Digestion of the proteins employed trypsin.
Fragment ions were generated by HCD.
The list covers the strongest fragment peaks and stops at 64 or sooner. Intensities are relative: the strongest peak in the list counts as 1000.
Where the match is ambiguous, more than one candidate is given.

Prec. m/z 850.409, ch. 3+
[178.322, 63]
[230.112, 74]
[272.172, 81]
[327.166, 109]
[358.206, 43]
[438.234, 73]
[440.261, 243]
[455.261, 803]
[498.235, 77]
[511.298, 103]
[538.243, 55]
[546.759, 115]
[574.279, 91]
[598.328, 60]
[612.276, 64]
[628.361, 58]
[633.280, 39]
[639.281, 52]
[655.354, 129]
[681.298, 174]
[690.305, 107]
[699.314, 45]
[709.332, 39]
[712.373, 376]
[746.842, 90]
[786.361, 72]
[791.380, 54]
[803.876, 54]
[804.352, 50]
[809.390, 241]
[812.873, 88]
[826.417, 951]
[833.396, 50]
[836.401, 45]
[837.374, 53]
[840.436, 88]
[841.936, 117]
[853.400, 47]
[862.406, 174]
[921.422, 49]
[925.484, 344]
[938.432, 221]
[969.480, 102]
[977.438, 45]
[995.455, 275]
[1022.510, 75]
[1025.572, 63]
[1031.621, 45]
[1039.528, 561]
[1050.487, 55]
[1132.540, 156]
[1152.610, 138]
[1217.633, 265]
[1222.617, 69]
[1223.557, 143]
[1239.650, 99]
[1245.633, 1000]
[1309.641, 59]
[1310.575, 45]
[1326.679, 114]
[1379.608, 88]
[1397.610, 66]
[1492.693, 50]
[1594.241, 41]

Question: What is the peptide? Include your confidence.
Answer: {"TQNGHTGLEGPMSSLNVNGGSAPAPR": "very strong"}

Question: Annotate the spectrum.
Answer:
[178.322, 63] unassigned
[230.112, 74] b2+
[272.172, 81] y2+
[327.166, 109] internal-SAPA
[358.206, 43] unassigned
[438.234, 73] unassigned
[440.261, 243] y4+
[455.261, 803] unassigned
[498.235, 77] b10++
[511.298, 103] y5+
[538.243, 55] b5+
[546.759, 115] b11++
[574.279, 91] unassigned
[598.328, 60] y6+
[612.276, 64] b12++
[628.361, 58] unassigned
[633.280, 39] unassigned
[639.281, 52] b6+
[655.354, 129] y7+
[681.298, 174] unassigned
[690.305, 107] b14-H2O++
[699.314, 45] b14++
[709.332, 39] unassigned
[712.373, 376] y8+
[746.842, 90] b15-H2O++
[786.361, 72] unassigned
[791.380, 54] b8-H2O+
[803.876, 54] b16-H2O++
[804.352, 50] b16-NH3++
[809.390, 241] b8+
[812.873, 88] b16++
[826.417, 951] y9+
[833.396, 50] unassigned
[836.401, 45] unassigned
[837.374, 53] unassigned
[840.436, 88] unassigned
[841.936, 117] unassigned
[853.400, 47] b17-H2O++
[862.406, 174] b17++
[921.422, 49] unassigned
[925.484, 344] y10+
[938.432, 221] b9+
[969.480, 102] unassigned
[977.438, 45] b10-H2O+
[995.455, 275] b10+
[1022.510, 75] y11-NH3+
[1025.572, 63] unassigned
[1031.621, 45] unassigned
[1039.528, 561] y11+
[1050.487, 55] unassigned
[1132.540, 156] unassigned
[1152.610, 138] y12+
[1217.633, 265] unassigned
[1222.617, 69] y13-NH3+
[1223.557, 143] b12+
[1239.650, 99] y13+
[1245.633, 1000] unassigned
[1309.641, 59] y14-NH3+
[1310.575, 45] b13+
[1326.679, 114] y14+
[1379.608, 88] b14-H2O+
[1397.610, 66] b14+
[1492.693, 50] b15-H2O+
[1594.241, 41] unassigned
Likely co-fragmented peptide: RIVQMPDEYLPPNK, 2+, precursor 850.44. Ions: y3+ 358.206, y4+ 455.261, b5+ 628.361, b7+ 840.436, b8+ 969.480, b9+ 1132.540, b10+ 1245.633